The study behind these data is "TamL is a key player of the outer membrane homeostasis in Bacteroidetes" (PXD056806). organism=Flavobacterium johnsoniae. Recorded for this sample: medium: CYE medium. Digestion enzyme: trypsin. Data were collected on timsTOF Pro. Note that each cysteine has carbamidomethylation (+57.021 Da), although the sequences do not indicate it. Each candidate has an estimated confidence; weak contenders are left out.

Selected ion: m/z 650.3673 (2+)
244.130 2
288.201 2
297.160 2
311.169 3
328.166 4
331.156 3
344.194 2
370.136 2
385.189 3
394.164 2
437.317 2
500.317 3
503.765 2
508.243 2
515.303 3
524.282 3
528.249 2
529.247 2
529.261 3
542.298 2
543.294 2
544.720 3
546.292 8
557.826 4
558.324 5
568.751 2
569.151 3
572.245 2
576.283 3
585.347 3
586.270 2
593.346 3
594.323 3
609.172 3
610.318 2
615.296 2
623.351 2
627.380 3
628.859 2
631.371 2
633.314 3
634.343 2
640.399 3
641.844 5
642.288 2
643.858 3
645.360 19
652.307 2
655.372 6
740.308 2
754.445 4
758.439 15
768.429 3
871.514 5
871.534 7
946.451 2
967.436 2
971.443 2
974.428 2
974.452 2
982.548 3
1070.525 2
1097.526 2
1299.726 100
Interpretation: NADKILVLDNGK
Match confidence: confident
Modified residues: none
Chemical formula: C56H98N16O19
Calculated mass: 1298.7194 Da
Precursor mass error: +0.5 ppm
Intensity explained: 63%
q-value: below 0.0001
Source protein: ABC transporter, permease/ATP-binding protein (SAMN05444388_11538, A0A1M6TKT4)
Protein's organism: Flavobacterium johnsoniae
Assigned peaks: 1299.726 = precursor, 645.360 = y6, 758.439 = y7, 546.292 = y5, 871.534 = y8, 655.372 = b6, 558.324 = y10(2+) isotope, 641.844 = precursor-NH3(2+), 557.826 = y10(2+), 754.445 = b7, 593.346 = y11(2+), 627.380 = a6, 529.261 = y5-NH3, 500.317 = y9(2+), 524.282 = b5-H2O, 982.548 = b9, 542.298 = b5